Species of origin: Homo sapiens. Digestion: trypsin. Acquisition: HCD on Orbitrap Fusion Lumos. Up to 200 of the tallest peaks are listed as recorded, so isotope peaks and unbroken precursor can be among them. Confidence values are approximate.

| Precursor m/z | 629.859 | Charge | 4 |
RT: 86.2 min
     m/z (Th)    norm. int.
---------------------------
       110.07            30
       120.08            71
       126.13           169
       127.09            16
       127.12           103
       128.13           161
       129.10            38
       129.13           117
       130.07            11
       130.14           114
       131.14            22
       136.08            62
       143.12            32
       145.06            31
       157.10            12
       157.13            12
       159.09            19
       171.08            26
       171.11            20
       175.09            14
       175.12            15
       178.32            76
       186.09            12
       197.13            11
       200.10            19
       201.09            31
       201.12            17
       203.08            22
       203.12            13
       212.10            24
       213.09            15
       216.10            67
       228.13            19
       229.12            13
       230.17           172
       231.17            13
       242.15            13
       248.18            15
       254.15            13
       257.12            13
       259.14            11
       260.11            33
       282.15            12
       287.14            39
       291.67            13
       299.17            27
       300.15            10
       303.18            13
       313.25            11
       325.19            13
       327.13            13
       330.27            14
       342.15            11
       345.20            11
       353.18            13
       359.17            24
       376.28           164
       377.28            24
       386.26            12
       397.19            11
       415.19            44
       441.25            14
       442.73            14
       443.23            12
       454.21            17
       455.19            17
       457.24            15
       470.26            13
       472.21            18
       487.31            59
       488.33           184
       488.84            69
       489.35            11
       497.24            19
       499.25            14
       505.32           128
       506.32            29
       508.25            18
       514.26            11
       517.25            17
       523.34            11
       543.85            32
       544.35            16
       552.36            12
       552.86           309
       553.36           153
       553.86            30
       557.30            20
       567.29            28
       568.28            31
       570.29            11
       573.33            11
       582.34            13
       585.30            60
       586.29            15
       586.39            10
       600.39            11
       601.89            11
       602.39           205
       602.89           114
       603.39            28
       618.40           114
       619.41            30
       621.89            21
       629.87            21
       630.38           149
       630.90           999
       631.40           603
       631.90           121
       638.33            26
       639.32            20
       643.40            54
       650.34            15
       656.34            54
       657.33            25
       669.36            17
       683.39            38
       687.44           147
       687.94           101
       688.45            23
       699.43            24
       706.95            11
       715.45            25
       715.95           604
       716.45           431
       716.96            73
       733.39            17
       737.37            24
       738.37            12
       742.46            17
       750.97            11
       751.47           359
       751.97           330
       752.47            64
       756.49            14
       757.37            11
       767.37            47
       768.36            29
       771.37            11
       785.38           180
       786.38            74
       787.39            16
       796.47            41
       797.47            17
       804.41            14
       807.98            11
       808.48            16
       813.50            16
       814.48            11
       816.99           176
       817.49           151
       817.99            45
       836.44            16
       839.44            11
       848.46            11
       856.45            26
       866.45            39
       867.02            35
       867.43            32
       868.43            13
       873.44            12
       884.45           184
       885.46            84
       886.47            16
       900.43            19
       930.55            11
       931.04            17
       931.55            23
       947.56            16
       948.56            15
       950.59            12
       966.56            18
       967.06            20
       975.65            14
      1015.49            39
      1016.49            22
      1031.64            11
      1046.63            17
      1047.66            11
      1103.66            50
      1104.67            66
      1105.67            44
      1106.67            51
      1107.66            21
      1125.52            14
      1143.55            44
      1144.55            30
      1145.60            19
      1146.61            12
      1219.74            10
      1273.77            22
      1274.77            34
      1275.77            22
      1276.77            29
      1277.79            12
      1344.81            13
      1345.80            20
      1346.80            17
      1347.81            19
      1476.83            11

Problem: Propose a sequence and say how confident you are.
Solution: SGAAQGLAEVMAGLGVEK[TMT6plex]LEK[TMT6plex]
Est. probability: 0.99

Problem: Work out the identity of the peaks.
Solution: 715.95 y9^2; 716.45 y9^2 iso1; 751.47 y10^2; 751.97 y10^2 iso1; 552.86 y5^2; 602.39 y6^2; 488.33 y4^2; 884.45 b10; 785.38 b9; 816.99 y11^2; 230.17 whole tag; 126.13 tag reporter; 376.28 y1; 128.13 tag reporter; 553.36 y5^2 iso1; 817.49 y11^2 iso1; 687.44 y8^2; 505.32 y2; 129.13 tag reporter; 130.14 tag reporter; 618.40 y3; 602.89 y6^2 iso1; 127.12 tag reporter; 687.94 y8^2 iso1; 885.46 b10 iso1; 786.38 b9 iso1; 716.96 y9^2 iso2; 488.84 y4^2 iso1; 216.10 b3; 752.47 y10^2 iso2; 585.30 b7; 487.31 y2-18; 643.40 int(GVEK[TMT6plex]); 656.34 b8; 767.37 b9-18; 817.99 y11^2 iso2; 1143.55 b13; 415.19 b5; 1015.49 b11; 287.14 b4; 129.10 int(GV-28); 260.11 int(MAG); 143.12 int(GL-28); 543.85 y5-18^2; 145.06 b2; 201.09 int(AE); 568.28 b7-17; 1144.55 b13 iso1; 619.41 y3 iso1; 553.86 y5^2 iso2; 506.32 y2 iso1; 603.39 y6^2 iso2; 567.29 b7-18; 299.17 int(QGL); 856.45 a10; 638.33 b8-18; 377.28 y1 iso1; 931.55 y13^2 iso1; 688.45 y8^2 iso2; 1016.49 b11 iso1; 131.14 tag reporter; 203.08 int(MA); 621.89 y7-18^2; 967.06 y14^2 iso1; 557.30 a7; 171.11 int(GL); 200.10 int(AQ); 228.13 int(GLG); 472.21 b6; 966.56 y14^2; 201.12 int(EV-28); 454.21 b6-18; 931.04 y13^2; 455.19 b6-17; 787.39 b9 iso2; 544.35 y5-18^2 iso1; 808.48 y11-17^2; 175.09 int(MA-28); 975.65 y4; 231.17 whole tag iso1; 242.15 int(GLA); 229.12 int(EV); 257.12 int(AQG); 157.10 int(GV); 186.09 int(QG); 706.95 y9-18^2; 807.98 y11-18^2; 600.39 y3-18; 397.19 b5-18; 259.14 a4

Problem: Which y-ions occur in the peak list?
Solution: y1, y2, y3, y4, y5, y6, y8, y9, y10, y11, y13 and y14.